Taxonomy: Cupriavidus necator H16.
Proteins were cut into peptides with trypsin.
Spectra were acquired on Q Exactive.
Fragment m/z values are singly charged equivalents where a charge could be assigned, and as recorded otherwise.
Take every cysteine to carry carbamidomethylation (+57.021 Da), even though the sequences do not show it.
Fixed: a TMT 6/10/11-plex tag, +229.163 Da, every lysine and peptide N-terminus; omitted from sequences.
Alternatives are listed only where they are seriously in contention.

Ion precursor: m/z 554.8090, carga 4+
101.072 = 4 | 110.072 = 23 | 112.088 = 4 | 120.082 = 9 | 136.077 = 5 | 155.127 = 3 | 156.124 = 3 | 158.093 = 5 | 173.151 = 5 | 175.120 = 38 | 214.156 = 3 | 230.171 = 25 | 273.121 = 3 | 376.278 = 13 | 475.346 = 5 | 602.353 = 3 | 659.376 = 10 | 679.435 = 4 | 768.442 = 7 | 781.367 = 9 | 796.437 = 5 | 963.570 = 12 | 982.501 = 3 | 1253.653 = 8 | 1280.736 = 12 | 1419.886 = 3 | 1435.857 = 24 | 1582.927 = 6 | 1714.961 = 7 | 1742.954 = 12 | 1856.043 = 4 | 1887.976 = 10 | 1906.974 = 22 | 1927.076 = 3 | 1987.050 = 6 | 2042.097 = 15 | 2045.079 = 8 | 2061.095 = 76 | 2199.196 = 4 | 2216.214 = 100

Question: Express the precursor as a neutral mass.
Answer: Taking the proton mass 1.00728 off the m/z and then multiplying by 4 gives 2215.207 Da.

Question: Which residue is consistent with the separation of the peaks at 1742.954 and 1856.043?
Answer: Subtraction gives 113.089, which matches the residue mass of leucine or isoleucine (L/I) (113.084).

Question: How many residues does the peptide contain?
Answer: The peptide is 12 residues long.

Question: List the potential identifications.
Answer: FKNDKDFCLADR (99%)

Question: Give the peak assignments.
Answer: imm. R-NH3 (112.088); imm. F (120.082); y1-NH3 (158.093); y1 (175.120); tag ion (230.171); y2-NH3 (273.121); y6 (781.367); b4 (963.570); y8 (1253.653); b6 (1435.857); b7 (1582.927); a8 (1714.961); b8 (1742.954); b9 (1856.043); b10 (1927.076); b11 (2042.097); p (2216.214)

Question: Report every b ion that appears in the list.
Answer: b4, b6, b7, b8, b9, b10 and b11.

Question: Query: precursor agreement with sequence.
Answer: Expected m/z 554.8080; deviation +1.8 ppm.